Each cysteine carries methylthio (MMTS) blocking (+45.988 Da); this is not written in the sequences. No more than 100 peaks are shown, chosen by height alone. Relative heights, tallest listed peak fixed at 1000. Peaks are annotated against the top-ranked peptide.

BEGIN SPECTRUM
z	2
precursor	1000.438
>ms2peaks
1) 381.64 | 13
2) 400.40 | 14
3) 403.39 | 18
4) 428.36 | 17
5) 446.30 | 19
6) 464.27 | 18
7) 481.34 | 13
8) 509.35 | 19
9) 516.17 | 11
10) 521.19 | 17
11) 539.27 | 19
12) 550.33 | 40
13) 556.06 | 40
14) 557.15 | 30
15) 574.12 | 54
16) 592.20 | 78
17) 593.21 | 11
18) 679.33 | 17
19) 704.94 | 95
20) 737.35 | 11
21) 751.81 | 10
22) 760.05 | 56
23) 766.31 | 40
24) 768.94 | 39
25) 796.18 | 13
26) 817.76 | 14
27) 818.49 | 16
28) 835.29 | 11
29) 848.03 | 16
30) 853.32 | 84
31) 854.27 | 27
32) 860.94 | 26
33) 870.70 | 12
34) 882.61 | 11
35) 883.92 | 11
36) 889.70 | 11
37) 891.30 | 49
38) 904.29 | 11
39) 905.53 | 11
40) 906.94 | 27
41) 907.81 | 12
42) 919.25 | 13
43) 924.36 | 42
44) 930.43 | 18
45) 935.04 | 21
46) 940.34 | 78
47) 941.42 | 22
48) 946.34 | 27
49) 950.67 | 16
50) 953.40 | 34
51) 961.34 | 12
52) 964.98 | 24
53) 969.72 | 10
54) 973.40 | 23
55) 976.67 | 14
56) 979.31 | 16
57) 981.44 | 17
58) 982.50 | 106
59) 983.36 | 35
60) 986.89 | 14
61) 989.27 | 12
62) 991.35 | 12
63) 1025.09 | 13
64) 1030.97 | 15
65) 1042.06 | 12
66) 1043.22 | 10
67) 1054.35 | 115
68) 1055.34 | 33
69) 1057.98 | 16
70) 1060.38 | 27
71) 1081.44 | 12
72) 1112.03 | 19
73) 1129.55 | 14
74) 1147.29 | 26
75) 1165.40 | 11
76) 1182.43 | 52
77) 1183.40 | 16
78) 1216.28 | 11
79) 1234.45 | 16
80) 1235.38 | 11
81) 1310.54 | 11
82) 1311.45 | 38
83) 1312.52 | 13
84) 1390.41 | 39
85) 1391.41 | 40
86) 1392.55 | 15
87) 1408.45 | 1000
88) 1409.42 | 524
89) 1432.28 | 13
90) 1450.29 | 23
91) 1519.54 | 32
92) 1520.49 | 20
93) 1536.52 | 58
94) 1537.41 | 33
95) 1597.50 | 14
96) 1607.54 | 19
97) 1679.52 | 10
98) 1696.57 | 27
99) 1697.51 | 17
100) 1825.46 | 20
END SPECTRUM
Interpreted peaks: 550.33 y4 | 766.31 y6 | 853.32 y7 | 940.34 y8 | 1054.35 y9 | 1182.43 y10 | 1311.45 y11 | 1408.45 y12 | 704.94 y12 2+ | 1536.52 y13 | 768.94 y13 2+ | 891.30 y16 2+ | 935.04 y17 2+ | 592.20 b6 | 946.34 b9 | 1060.38 b10 | 1147.29 b11 | 1696.57 b16 | 1519.54 y13-NH3 | 574.12 b6-H2O | 593.21 b6 13C | 854.27 y7 13C | 941.42 y8 13C | 1055.34 y9 13C | 1183.40 y10 13C | 1312.52 y11 13C | 1409.42 y12 13C | 1520.49 y13-NH3 13C | 1537.41 y13 13C | 1697.51 b16 13C
Best match: MSSSAQPEQNSSSEFVER
Estimated confidence: 99%
Competing matches: none in contention
Mods: none
Monoisotopic mass: 1998.8589 Da
Share of listed intensity explained: 67%
Cleavages seen: 12 of 17
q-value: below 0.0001
From protein: Sorting nexin-2 (BEMITA_LOCUS8739, A0A9P0F351)
Protein positions: 166-183
Neutral mass: 1998.861 Da

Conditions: The sample originates from Bemisia tabaci. For digestion, trypsin was used. Spectra from LTQ Orbitrap Velos. MS2 resolution: low (0.5 m/z tolerance).